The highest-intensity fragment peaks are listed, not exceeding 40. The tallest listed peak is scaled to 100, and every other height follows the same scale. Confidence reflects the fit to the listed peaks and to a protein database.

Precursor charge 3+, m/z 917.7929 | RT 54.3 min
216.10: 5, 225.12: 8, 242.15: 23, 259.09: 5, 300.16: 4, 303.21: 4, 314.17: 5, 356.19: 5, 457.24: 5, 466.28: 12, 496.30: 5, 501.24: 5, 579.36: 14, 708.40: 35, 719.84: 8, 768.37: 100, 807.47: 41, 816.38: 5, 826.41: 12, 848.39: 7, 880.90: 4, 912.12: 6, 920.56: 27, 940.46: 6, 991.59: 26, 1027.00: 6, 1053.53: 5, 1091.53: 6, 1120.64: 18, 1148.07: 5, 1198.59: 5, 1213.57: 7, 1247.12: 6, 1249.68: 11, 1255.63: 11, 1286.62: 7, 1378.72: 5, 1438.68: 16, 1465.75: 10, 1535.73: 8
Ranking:
* IQNTLEKDNTESEEEALVEIYKR [0.99]
Mods: none
Chemical formula: C117H191N31O45
Calculated monoisotopic mass: 2750.3610 Da
Error: -1.5 ppm
Cleavages seen: 16 of 22
Order not shown by the fragments: I1-Q2, K7-E11, K22-R23
Ions assigned: 216.10 [int(NT)], 225.12 [b2-NH3], 242.15 [b2], 259.09 [int(EE)], 303.21 [y2], 314.17 [int(EAL)], 356.19 [b3], 457.24 [b4], 466.28 [y3], 496.30 [y8++], 579.36 [y4], 708.40 [y5], 807.47 [y6], 816.38 [b14++], 880.90 [b15++], 912.12 [prec-NH3+++], 920.56 [y7], 991.59 [y8], 1027.00 [y17++], 1091.53 [y18++], 1120.64 [y9], 1148.07 [y19++], 1198.59 [y20++], 1247.12 [y21-NH3++], 1249.68 [y10], 1255.63 [y21++], 1286.62 [b11], 1378.72 [y11], 1465.75 [y12]
Likely co-fragmented peptide: GELPPQC(cam)LNPEVYYR [z=2] - 300.16 [b3], 501.24 [y3], 826.41 [y6], 940.46 [y7], 1053.53 [y8], 1213.57 [y9], 1438.68 [y11], 1535.73 [y12]

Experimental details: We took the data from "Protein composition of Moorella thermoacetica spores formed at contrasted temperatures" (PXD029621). Sample source (organism): Moorella thermoacetica ATCC 39073. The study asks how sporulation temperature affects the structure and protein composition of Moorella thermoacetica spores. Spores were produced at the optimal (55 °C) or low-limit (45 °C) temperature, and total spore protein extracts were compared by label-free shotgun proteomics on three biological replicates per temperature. Recorded for this sample: strain: ATCC 39073; material: spores; treatment: sporulation at 55 °C; medium: meat liver agar; extract: total spore protein extract. Protein cleavage by trypsin. Instrument and fragmentation method: Exactive Plus, HCD.